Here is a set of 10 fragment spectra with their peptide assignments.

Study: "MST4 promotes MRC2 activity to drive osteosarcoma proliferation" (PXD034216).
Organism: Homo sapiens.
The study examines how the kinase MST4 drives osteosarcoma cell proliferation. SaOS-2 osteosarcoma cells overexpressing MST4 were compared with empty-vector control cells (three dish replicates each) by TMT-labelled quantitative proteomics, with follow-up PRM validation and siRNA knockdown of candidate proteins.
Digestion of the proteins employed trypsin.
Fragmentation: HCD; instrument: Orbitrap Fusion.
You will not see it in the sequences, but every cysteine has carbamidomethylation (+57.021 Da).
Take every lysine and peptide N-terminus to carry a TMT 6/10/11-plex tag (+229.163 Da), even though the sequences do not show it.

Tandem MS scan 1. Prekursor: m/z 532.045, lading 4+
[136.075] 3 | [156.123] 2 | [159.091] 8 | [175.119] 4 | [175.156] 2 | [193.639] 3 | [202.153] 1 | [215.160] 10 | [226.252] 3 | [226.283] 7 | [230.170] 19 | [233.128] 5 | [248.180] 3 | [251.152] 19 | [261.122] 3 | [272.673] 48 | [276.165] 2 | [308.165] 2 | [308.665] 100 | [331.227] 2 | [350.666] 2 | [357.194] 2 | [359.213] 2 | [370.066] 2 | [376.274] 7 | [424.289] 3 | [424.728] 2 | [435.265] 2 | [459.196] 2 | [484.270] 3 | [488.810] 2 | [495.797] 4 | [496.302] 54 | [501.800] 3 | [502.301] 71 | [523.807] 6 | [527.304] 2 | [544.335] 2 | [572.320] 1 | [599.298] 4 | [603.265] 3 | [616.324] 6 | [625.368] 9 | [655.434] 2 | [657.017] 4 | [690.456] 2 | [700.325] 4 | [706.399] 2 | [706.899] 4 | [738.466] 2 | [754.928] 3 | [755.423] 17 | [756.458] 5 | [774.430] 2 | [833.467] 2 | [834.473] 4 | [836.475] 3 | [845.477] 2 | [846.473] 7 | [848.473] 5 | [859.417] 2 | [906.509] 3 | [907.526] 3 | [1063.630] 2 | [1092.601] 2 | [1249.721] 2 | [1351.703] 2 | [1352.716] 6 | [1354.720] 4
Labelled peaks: y(1) 376.27, y(3)^2 424.29, y(4)^2 488.81, y(6) 1249.72, y(6)^2 625.37, y(7)^2 706.90, y(8)^2 755.42, b(1)^2 193.64, b(2)^2 251.15, b(3) 616.32, b(3)^2 308.67, b(4)^2 357.19, y(5)-NH3^2 523.81, b(2)-NH3 484.27, b(3)-NH3 599.30, b(5)-NH3 859.42, immonium Y 136.08, immonium W 159.09, tag ion 230.17
Leading candidate: RDDPYWSENKK
Estimated confidence: 99%

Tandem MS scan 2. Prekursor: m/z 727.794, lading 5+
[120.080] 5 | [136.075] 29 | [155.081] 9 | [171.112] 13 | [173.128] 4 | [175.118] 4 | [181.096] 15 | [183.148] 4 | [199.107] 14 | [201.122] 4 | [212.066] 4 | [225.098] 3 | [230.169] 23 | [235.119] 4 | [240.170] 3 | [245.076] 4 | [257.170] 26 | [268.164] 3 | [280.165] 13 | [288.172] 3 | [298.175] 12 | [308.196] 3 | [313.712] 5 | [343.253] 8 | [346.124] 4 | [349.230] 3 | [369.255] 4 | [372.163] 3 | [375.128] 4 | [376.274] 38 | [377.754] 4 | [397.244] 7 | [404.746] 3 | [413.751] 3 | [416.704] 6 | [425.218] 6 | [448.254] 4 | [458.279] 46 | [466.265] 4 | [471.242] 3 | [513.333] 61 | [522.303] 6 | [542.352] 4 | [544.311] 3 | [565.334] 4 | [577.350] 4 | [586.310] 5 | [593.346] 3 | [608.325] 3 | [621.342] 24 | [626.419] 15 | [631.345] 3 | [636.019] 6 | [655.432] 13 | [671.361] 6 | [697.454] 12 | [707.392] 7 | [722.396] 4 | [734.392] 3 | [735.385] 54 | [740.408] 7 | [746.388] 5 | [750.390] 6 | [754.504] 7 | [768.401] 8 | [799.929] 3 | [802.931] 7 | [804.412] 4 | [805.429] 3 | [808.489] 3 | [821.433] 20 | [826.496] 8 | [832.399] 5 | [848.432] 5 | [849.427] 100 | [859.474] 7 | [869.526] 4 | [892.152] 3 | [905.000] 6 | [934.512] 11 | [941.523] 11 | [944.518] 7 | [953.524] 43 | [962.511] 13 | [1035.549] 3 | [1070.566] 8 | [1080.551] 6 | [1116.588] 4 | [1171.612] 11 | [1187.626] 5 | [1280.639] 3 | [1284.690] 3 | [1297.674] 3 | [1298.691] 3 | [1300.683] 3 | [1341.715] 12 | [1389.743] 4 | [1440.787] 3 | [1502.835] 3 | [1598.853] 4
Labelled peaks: y(1) 376.27, y(2) 513.33, y(2)^2 257.17, y(3) 626.42, y(3)^2 313.71, y(4) 697.45, y(4)^2 349.23, y(5) 826.50, y(5)^2 413.75, y(6) 941.52, y(7) 1070.57, y(8) 1171.61, y(8)^2 586.31, y(9) 1284.69, y(10) 1341.72, y(10)^2 671.36, y(11) 1440.79, y(13) 1598.85, y(13)^2 799.93, y(15)^2 905.00, y(16)^2 953.52, y(16)^3 636.02, b(1) 343.25, b(2) 458.28, b(3) 621.34, b(4) 735.39, b(5) 849.43, b(6) 962.51, y(5)-H2O 808.49, y(5)-H2O^2 404.75, b(5)-NH3 832.40, a(3) 593.35, a(4) 707.39, a(5) 821.43, a(6) 934.51, IG internal 171.11, TV-CO internal 173.13, PT-H2O internal 181.10, PT internal 199.11, TV internal 201.12, SH internal 225.10, HP internal 235.12, ED internal 245.08, PIG internal 268.16, PTV-H2O internal 280.17, PTV internal 298.18, PPI internal 308.20, TED internal 346.12, FSH internal 372.16, PTVV internal 397.24, PPIGT internal 466.27, PTVVF internal 544.31, PPIGTV internal 565.33, PTVVFS internal 631.35, immonium F 120.08, immonium Y 136.08, tag ion 230.17
Leading candidate: LDYNNIPTVVFSHPPIGTVGLTEDEAIHK
Estimated confidence: 99%

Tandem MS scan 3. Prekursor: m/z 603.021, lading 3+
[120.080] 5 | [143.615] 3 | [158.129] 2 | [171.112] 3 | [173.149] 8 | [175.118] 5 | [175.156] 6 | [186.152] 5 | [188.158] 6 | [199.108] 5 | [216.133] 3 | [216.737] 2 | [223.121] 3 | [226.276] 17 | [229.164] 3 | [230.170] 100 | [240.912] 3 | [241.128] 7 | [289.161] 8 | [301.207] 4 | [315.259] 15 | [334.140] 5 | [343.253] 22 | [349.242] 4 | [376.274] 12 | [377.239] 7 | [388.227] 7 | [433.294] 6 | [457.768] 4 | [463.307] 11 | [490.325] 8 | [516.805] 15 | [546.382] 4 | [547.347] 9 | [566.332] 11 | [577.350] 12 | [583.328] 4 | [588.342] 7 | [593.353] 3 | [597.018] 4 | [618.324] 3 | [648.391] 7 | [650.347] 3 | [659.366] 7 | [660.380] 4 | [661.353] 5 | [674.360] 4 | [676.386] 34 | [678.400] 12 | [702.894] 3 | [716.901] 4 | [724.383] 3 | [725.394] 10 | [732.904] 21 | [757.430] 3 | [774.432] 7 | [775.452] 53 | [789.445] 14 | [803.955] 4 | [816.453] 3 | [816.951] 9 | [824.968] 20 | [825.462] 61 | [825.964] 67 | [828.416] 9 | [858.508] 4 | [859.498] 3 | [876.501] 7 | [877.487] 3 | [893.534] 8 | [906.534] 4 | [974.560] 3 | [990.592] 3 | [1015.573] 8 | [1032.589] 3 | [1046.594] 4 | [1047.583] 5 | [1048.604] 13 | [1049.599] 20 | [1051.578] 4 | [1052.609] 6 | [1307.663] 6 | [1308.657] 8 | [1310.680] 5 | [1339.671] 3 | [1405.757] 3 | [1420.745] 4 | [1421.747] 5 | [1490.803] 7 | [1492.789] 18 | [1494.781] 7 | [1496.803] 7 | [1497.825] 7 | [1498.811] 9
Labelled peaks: y(1) 376.27, y(2) 463.31, y(3) 577.35, y(4) 678.40, y(5)^2 388.23, y(8)^2 566.33, y(10)^2 659.37, y(11)^2 732.90, b(1) 343.25, b(2) 490.33, b(3) 547.35, b(4) 676.39, b(5) 775.45, b(6) 876.50, b(7) 1032.59, b(7)^2 516.81, y(4)-H2O 660.38, y(6)-NH3^2 457.77, y(11)-NH3^2 724.38, b(7)-NH3 1015.57, a(1) 315.26, a(4) 648.39, parent-H2O^3 597.02, FGE internal 334.14, immonium F 120.08, tag ion 230.17
Leading candidate: LFGEVTRPTNSK
Estimated confidence: 99%

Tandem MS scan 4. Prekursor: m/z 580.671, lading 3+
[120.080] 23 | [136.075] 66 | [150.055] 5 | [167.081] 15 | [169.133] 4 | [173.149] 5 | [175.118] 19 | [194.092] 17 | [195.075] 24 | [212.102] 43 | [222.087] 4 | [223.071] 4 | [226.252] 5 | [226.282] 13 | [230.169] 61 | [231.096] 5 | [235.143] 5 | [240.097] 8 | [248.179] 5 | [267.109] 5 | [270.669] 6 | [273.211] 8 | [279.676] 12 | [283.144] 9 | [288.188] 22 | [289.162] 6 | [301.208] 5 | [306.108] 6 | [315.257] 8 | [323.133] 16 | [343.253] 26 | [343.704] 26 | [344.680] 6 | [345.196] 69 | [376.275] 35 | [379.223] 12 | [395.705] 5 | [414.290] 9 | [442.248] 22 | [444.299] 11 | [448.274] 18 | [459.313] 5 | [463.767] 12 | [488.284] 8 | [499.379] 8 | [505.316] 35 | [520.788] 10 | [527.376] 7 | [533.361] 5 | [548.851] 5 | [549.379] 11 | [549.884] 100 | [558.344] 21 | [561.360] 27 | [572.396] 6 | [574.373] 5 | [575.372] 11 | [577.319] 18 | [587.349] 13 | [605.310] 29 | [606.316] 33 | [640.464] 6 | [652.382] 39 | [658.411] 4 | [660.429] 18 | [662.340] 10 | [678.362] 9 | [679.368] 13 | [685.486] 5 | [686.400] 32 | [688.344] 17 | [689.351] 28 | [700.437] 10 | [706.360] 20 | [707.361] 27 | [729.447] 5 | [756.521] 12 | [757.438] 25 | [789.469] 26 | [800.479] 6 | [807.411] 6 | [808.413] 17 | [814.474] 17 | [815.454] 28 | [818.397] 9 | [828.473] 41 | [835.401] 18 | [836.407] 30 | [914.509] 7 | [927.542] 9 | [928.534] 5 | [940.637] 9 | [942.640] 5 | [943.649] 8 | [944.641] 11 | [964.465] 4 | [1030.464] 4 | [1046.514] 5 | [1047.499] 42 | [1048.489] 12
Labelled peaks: y(1) 175.12, y(4) 488.28, y(5) 587.35, y(6) 700.44, y(7) 814.47, b(1) 301.21, b(2) 448.27, b(3) 561.36, b(4) 660.43, b(5) 789.47, b(6)^2 463.77, b(7)^2 520.79, a(1) 273.21, a(3) 533.36, immonium F 120.08, tag ion 230.17
Leading candidate: AFLVEHNLVLAER
Estimated confidence: 90%

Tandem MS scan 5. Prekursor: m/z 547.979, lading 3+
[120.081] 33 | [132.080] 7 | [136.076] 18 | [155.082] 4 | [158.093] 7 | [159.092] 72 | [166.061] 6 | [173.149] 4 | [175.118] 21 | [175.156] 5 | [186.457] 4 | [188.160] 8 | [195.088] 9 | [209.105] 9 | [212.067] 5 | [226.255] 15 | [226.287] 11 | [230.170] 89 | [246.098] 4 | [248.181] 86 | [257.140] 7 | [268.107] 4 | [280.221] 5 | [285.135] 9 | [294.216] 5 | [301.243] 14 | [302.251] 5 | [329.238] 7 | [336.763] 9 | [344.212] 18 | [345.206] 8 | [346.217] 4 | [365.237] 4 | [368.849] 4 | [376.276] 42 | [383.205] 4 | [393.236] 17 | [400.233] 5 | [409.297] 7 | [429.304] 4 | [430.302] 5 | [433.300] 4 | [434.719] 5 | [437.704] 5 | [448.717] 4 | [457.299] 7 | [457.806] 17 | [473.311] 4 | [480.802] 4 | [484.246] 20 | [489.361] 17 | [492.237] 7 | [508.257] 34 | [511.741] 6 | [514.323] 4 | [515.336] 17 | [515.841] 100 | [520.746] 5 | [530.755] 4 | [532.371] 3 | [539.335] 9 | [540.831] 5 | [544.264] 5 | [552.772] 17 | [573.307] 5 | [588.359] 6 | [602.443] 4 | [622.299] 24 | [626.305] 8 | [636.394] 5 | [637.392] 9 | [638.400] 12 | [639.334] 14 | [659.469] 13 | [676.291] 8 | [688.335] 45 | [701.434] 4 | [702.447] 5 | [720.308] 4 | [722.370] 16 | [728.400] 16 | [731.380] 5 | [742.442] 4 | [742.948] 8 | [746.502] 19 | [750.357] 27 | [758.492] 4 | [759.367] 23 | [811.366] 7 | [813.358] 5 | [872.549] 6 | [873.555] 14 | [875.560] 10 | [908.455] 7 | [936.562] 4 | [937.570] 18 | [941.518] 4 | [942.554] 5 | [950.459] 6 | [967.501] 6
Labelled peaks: y(1) 376.28, y(2) 489.36, y(3) 602.44, y(4) 659.47, y(5) 746.50, b(3) 573.31, b(4) 688.34, b(5) 759.37, b(6)^2 448.72, b(7)^2 492.24, b(8)^2 520.75, y(5)-NH3^2 365.24, y(7)-NH3 937.57, b(8)-H2O^2 511.74, a(5) 731.38, tag ion 230.17
Leading candidate: DVEDAHSGLLK
Estimated confidence: 98%

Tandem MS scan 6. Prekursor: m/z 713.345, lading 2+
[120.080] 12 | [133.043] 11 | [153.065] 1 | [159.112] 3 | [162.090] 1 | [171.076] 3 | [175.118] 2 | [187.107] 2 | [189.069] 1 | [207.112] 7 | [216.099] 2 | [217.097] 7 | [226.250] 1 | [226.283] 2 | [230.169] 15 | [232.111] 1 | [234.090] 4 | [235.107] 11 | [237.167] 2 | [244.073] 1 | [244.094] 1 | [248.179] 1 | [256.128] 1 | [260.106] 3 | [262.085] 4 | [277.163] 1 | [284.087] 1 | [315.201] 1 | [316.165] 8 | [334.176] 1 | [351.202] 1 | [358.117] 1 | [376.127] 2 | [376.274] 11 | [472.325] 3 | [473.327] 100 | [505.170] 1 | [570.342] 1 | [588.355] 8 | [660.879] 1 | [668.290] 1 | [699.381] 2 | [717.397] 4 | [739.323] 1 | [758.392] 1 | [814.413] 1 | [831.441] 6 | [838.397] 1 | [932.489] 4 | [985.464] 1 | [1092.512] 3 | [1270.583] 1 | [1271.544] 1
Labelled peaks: y(1) 175.12, y(6) 758.39, b(3) 668.29, b(4) 739.32, b(5) 838.40, b(6) 985.46, immonium F 120.08, immonium C(cam) 133.04, tag ion 230.17
Leading candidate: YCDAVFHER
Estimated confidence: 90%

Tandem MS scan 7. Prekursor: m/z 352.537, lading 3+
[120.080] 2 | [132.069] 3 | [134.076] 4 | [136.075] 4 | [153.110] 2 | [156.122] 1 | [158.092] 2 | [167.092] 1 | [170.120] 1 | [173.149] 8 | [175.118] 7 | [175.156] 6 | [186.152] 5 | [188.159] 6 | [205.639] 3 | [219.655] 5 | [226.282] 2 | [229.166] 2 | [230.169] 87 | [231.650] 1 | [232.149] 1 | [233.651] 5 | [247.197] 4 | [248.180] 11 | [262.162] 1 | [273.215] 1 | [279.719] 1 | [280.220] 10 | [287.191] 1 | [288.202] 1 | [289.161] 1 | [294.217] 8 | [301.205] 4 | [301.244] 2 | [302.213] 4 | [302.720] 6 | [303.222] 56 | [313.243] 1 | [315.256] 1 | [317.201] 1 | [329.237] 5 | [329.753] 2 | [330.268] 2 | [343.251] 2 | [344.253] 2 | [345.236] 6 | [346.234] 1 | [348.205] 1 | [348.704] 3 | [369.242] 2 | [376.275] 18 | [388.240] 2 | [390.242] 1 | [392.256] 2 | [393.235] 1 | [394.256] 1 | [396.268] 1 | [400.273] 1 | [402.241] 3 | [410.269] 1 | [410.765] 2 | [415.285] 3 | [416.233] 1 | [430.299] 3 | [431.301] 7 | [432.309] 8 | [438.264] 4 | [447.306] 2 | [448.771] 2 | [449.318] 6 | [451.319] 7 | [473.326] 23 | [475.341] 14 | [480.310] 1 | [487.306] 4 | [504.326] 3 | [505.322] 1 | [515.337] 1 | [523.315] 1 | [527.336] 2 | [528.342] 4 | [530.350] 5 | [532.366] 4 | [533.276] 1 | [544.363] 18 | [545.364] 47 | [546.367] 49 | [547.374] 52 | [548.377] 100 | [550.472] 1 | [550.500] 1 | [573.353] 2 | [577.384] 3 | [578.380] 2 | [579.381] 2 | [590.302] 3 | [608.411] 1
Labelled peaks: y(1) 175.12, y(2) 289.16, y(3) 402.24, y(5) 590.30, b(1) 329.24, b(2)^2 233.65, b(3) 523.32, b(3)^2 262.16, y(1)-NH3 158.09, a(1) 301.24, tag ion 230.17
Leading candidate: VHGMLNR
Estimated confidence: 90%

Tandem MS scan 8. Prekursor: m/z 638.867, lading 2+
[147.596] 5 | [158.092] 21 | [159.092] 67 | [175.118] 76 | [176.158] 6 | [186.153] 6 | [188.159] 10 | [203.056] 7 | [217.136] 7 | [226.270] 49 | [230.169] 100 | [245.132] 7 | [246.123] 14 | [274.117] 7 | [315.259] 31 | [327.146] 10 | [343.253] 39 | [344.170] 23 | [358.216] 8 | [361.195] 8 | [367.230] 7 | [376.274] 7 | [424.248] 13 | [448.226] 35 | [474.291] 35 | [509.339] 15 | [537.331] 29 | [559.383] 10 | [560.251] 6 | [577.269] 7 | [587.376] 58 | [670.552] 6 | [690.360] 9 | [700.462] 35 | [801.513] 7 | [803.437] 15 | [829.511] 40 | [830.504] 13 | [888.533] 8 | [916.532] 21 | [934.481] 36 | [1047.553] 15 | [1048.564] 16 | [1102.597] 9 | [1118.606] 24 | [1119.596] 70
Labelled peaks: y(1) 175.12, y(2) 361.20, y(3) 448.23, y(4) 577.27, y(5) 690.36, y(6) 803.44, y(7) 934.48, b(1) 343.25, b(2) 474.29, b(3) 587.38, b(4) 700.46, b(5) 829.51, b(6) 916.53, b(7) 1102.60, y(1)-NH3 158.09, y(2)-NH3 344.17, y(4)-NH3 560.25, a(1) 315.26, a(3) 559.38, a(6) 888.53, ML-CO internal 217.14, ML internal 245.13, SW-CO internal 246.12, SW internal 274.12, MLL internal 358.22, immonium W 159.09, tag ion 230.17
Leading candidate: LMLLESWR
Estimated confidence: 99%

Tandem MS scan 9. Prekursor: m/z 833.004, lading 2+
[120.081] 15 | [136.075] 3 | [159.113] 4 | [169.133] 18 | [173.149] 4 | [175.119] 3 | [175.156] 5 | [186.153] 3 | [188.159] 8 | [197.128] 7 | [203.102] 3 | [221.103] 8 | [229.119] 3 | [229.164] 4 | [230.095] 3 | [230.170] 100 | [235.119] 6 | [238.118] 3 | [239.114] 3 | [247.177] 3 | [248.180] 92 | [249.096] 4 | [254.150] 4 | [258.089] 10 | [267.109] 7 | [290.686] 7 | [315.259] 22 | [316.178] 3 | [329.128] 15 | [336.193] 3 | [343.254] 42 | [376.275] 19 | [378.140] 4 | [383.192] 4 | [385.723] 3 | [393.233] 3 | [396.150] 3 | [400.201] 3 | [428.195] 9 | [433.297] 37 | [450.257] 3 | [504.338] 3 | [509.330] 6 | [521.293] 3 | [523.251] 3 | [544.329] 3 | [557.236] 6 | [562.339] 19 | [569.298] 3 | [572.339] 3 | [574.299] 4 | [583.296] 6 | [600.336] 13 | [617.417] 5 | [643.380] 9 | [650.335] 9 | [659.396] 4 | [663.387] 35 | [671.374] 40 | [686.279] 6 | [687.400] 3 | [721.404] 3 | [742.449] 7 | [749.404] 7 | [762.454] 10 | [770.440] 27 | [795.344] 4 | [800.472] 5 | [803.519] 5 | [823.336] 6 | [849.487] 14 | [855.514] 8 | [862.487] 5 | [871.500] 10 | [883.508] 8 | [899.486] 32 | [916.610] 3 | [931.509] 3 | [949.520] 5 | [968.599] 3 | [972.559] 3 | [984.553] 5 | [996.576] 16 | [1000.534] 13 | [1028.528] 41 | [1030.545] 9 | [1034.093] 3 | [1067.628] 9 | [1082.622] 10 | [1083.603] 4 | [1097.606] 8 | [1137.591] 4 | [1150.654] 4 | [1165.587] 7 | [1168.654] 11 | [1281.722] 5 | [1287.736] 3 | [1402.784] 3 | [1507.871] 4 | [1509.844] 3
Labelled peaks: y(1) 376.28, y(2) 504.34, y(3) 617.42, y(5) 803.52, y(6) 916.61, b(1) 393.23, b(2) 450.26, b(3) 521.29, b(4) 650.34, b(5) 749.40, b(6) 862.49, b(7) 949.52, b(7)-H2O 931.51, a(5) 721.40, immonium Y 136.08, tag ion 230.17
Leading candidate: YGAEVISVLQK
Estimated confidence: 90%

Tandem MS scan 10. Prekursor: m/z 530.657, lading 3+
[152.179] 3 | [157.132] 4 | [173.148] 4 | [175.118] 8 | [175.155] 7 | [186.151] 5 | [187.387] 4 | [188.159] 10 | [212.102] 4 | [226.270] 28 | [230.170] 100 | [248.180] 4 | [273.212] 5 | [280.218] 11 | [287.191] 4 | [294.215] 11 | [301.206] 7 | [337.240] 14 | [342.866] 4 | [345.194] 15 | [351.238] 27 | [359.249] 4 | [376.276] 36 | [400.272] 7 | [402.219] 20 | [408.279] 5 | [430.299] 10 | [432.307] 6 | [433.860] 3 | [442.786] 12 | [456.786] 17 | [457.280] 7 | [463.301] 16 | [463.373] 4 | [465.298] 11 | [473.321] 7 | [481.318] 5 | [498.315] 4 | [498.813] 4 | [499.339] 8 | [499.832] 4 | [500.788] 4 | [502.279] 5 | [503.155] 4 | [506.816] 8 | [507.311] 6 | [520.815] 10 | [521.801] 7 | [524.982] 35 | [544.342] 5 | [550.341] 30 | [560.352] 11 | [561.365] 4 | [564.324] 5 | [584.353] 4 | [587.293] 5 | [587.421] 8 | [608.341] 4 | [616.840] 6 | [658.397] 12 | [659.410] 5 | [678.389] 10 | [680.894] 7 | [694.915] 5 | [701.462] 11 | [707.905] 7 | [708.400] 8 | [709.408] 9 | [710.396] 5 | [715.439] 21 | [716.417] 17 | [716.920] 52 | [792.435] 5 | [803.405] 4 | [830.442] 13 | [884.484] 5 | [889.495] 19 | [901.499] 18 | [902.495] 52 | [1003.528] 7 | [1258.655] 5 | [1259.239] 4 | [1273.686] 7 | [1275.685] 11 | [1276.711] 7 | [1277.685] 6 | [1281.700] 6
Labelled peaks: y(1) 376.28, y(2) 463.30, y(3) 550.34, y(4) 678.39, y(5) 792.44, y(6) 889.50, y(7) 1003.53, y(7)^2 502.28, b(1) 587.42, b(1)^2 294.22, b(2) 701.46, b(2)^2 351.24, b(4)^2 456.79, b(5)^2 520.82, b(6)^2 564.32, y(1)-NH3 359.25, parent-NH3^3 524.98, tag ion 230.17
Leading candidate: KNPNQSSK
Estimated confidence: 99%